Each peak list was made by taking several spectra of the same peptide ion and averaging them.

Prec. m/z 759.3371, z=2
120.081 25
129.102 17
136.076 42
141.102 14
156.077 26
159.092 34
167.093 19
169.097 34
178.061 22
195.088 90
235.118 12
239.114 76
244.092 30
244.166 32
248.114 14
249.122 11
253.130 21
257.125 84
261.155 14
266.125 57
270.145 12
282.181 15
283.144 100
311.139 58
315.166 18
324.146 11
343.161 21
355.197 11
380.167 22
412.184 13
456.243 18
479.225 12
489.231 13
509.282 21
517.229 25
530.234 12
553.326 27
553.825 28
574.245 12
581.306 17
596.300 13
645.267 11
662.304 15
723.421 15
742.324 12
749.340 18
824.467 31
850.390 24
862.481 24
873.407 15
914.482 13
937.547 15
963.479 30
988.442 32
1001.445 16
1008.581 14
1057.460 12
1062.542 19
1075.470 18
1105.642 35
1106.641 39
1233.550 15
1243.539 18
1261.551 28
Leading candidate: GHANHGWLDSWHT
Estimated probability: 0.99
PTMs: none
Monoisotopic mass: 1516.6596 Da
Matched intensity: 40%
Bond coverage: 9 of 12
Taxon: Escherichia coli
Stretches of unproven order: G1-H2, W7-L8, H12-T13
Labelled peaks: y2 257.13, y4 530.23, y5 645.27, y8 1001.45, y11(2+) 662.30, b2 195.09, b3 266.13, b4 380.17, b5 517.23, b6 574.25, b8 873.41, b9 988.44, b10 1075.47, b11 1261.55, y2-H2O 239.11, b3-H2O 248.11, b7-H2O 742.32, b10-H2O 1057.46, b11-H2O 1243.54, a2 167.09, a5 489.23, a11 1233.55, imm(W) 159.09

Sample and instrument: The sample was sourced from Escherichia coli. Fragmentation: HCD.